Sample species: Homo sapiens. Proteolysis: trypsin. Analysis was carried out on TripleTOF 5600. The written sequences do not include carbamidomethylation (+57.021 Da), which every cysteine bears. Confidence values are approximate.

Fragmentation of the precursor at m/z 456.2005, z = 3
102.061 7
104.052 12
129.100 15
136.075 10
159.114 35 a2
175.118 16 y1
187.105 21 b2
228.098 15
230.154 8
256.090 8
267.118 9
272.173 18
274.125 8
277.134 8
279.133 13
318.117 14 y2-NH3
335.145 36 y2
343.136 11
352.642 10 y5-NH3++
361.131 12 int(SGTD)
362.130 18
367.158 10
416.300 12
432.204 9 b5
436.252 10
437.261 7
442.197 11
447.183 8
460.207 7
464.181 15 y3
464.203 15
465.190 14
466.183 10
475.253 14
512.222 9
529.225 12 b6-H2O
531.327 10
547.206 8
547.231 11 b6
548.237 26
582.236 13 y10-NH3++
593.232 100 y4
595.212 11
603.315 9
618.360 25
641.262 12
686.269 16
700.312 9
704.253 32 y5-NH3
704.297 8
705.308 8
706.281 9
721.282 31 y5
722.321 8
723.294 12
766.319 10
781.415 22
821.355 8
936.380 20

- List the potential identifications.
    SVSGTDVQEECR (prob. 99%)

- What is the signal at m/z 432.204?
  The ion b5 accounts for m/z 432.204: the first 5 residues (SVSGT), charge 1+.

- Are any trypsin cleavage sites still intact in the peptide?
  No, none.

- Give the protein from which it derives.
  Nuclear autoantigenic sperm protein (NASP, P49321), residues 244 to 255.

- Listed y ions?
  y1, y2, y3, y4 and y5.